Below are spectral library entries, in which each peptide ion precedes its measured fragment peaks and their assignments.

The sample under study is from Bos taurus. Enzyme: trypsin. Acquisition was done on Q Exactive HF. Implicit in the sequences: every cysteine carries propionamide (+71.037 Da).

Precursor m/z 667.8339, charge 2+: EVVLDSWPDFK
102.055(7) [a1]
111.539(3)
114.665(3)
120.080(9) [imm. F]
120.805(3)
121.119(3)
129.102(10) [y1-H2O]
130.085(4) [y1-NH3]
131.309(3)
136.075(4)
147.112(9) [y1]
156.103(4)
159.091(8) [imm. W]
159.870(3)
173.127(3)
175.118(5)
183.112(24)
185.164(24) [int VL-CO]
199.180(4)
201.123(97) [a2]
201.141(2)
211.107(14) [b2-H2O]
212.949(3)
212.969(6)
213.086(7) [int PD]
213.158(11) [int VL]
229.118(90) [b2]
276.167(3) [y2-H2O]
282.181(11)
294.181(42) [y2]
298.138(4) [int LDS-H2O]
303.564(5)
310.176(27) [b3-H2O]
316.150(6) [int LDS]
328.186(35) [b3]
359.028(5)
360.154(7) [int PDF]
378.168(3)
389.148(4)
390.195(4)
399.080(3)
409.206(5) [y3]
423.258(4) [b4-H2O]
429.092(4)
456.221(4)
484.211(4)
488.250(7) [y4-H2O]
506.260(100) [y4]
692.334(12) [y5]
779.368(30) [y6]
876.378(7) [y7-H2O]
894.396(62) [y7]
989.460(4) [y8-H2O]
1007.074(3)
1007.482(41) [y8]
1106.547(22) [y9]
1169.540(4)
1182.911(4)
Estimated probability: 99%

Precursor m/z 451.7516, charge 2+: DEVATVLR
70.066(15)
72.077(4)
72.081(64) [imm. V]
74.060(7) [imm. T]
75.056(4)
84.045(7) [imm. E-H2O]
84.081(9)
86.091(3)
86.097(63) [imm. L/I]
88.040(10) [a1]
101.071(5)
102.055(11) [imm. E]
104.054(2)
110.072(6)
120.081(8)
127.087(5)
129.066(4)
129.103(17)
130.087(4)
136.076(6)
141.103(3)
143.118(31) [int VA-CO]
145.097(6) [int AT-CO]
147.113(6)
155.081(3) [int AT-H2O]
158.092(4) [y1-NH3]
171.113(14) [int VA]
173.092(4) [int AT]
175.119(17) [y1]
181.061(14)
183.113(4) [int TV-H2O]
185.056(4)
185.165(13) [int VL-CO]
187.108(2)
199.072(10)
201.123(6) [int TV]
204.135(3)
212.968(9)
213.088(2)
213.160(5) [int VL]
217.082(73) [a2]
230.076(3)
238.119(2)
245.077(100) [b2]
254.151(4) [int VAT-H2O]
256.129(2)
262.150(3)
271.177(8) [y2-NH3]
272.160(3) [int VAT]
288.203(6) [y2]
294.181(3)
298.139(5)
320.710(4) [y6-H2O^2]
326.134(3) [b3-H2O]
344.145(13) [b3]
387.271(7) [y3]
464.278(2)
488.319(31) [y4]
541.345(6) [y5-H2O]
559.356(75) [y5]
591.836(6)
640.413(3) [y6-H2O]
656.318(3)
658.426(38) [y6]
Estimated probability: 99%

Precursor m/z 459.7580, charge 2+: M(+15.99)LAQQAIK
70.066(13)
72.081(10)
74.061(47)
84.045(17) [imm. Q-NH3]
84.081(15) [imm. K-NH3]
86.097(53) [imm. L/I]
88.040(7)
101.071(23) [imm. Q]
102.055(5)
120.080(6)
129.102(24) [y1-H2O]
130.086(18) [y1-NH3]
141.102(8)
147.113(45) [y1]
169.133(27)
175.119(13)
183.112(11)
187.143(6)
195.112(5)
197.127(6) [b2-CH4SO]
199.070(5)
201.123(100)
212.960(7)
217.082(6)
229.117(15)
233.106(5)
233.131(70) [a2]
240.134(4)
244.166(4)
258.145(7)
260.197(12) [y2]
261.126(15) [b2]
268.165(5) [b3-CH4SO]
276.158(5)
294.146(4)
328.162(4) [int AQQ]
331.232(7) [y3]
332.162(8) [b3]
337.179(16)
341.227(5)
357.179(5)
377.201(6)
391.233(13)
399.197(10) [int AQQA]
416.219(6)
419.243(4)
427.759(43) [prec-CH4SO^2]
442.269(6) [y4-NH3]
451.232(7)
464.235(16)
512.281(4)
522.267(4)
563.299(17)
569.333(4)
570.321(10) [y5-NH3]
587.346(10) [y5]
595.325(5)
630.342(4)
658.388(34) [y6]
673.352(4)
674.335(11)
691.362(15)
771.467(5) [y7]
781.456(16)
Estimated probability: 99%

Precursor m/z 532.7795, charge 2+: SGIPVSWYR
74.060(3)
75.877(1)
84.045(4)
84.081(4)
85.521(2)
86.097(100) [imm. L/I]
86.103(3)
87.056(2)
101.071(2)
102.055(2)
110.072(4)
112.087(2) [imm. R-NH3]
120.081(12)
124.087(2)
129.102(6)
130.086(2)
136.076(10) [imm. Y]
145.061(4) [b2]
147.113(5)
148.457(2)
169.133(31) [int PV-CO]
171.114(2) [int GI]
173.129(2)
175.119(7) [y1]
197.128(15) [int PV]
201.123(3)
211.564(2)
215.139(3)
230.151(4) [a3]
251.150(3)
258.145(5) [b3]
260.202(2)
282.114(2)
284.160(4) [int PVS]
303.571(3)
321.159(2) [y2-NH3]
395.209(3) [y6-H2O^2]
398.193(2)
404.211(30) [y6^2]
405.219(2)
412.809(2)
426.707(4)
433.218(2)
524.263(3) [y3]
560.337(2)
611.292(42) [y4]
637.211(2)
710.362(8) [y5]
723.402(2)
771.871(2)
790.388(2) [y6-NH3]
807.412(45) [y6]
961.124(2)
Estimated probability: 99%

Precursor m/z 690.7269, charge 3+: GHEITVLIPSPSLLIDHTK
147.113(12) [y1]
157.098(27) [int PS-CO]
167.082(13) [int PS-H2O]
171.113(9)
173.129(11) [int TV-CO]
175.120(23)
181.098(7)
185.092(31) [int PS]
185.165(9) [int VL-CO]
195.088(14) [b2]
199.181(7)
201.124(16) [int TV]
213.160(12) [int VL]
217.134(11)
221.128(25)
245.129(13)
259.093(8)
280.166(7) [int IPS-H2O]
298.176(13) [int IPS]
314.209(8) [int ITV]
324.130(18) [b3]
346.177(9)
385.218(18) [y3]
411.264(8) [int LIPS]
425.240(7)
437.216(16) [b4]
500.245(18) [y4]
503.292(11) [y9-H2O^2]
512.297(59) [y9^2]
520.250(7) [b5-H2O]
538.263(11) [b5]
550.298(7)
555.810(8) [y10^2]
576.302(12)
577.279(15)
595.333(10) [y11-H2O^2]
604.337(14) [y11^2]
613.332(23) [y5]
614.327(7)
619.321(38) [b6-H2O]
637.329(66) [b6]
639.370(7) [int PSLLID]
668.351(12)
722.419(12) [a7]
726.414(26) [y6]
732.404(30) [b7-H2O]
750.414(100) [b7]
767.397(9)
767.516(13)
839.497(14) [y7]
845.484(13) [b8-H2O]
863.500(32) [b8]
866.482(11)
891.428(7)
926.533(18) [y8]
937.506(22)
961.508(7)
1005.573(7) [y9-H2O]
1023.585(60) [y9]
1110.610(15) [y10]
1120.598(8)
1137.650(16)
1189.655(12) [y11-H2O]
1207.667(75) [y11]
Estimated probability: 99%

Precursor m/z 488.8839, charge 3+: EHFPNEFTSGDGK
102.055(13) [a1]
110.071(11) [imm. H]
120.081(100) [imm. F]
120.091(5)
129.102(22) [y1-H2O]
130.086(7) [y1-NH3]
136.075(10)
143.118(5)
147.113(14) [y1]
171.112(8)
171.149(5)
175.119(49)
185.165(30)
186.123(9) [y2-H2O]
189.086(7) [int TS]
199.180(11)
201.123(10)
204.134(35) [y2]
209.103(12)
213.159(12)
221.104(6)
228.134(10)
229.155(7)
231.110(6) [int FT-H2O]
249.099(22) [b2-H2O]
249.124(5) [int FT]
261.126(5)
267.108(18) [b2]
272.171(14)
273.120(13)
276.135(7)
277.084(7)
281.624(10)
288.202(9)
303.554(6)
322.186(8)
341.149(9)
369.152(6) [b6-NH3^2]
376.182(17) [y4]
377.660(6) [b6^2]
396.167(10) [b3-H2O]
402.245(7)
410.671(6)
414.176(37) [b3]
430.718(5)
452.763(6)
463.214(30) [y5]
471.262(6)
564.260(44) [y6]
603.307(5)
608.257(6)
625.265(8)
630.284(9)
654.373(10)
693.316(6) [y7-H2O]
699.369(11)
701.316(9)
711.341(10)
736.302(8) [b6-H2O]
749.316(5)
750.377(18)
754.315(17) [b6]
763.367(15)
767.463(9)
Estimated probability: 99%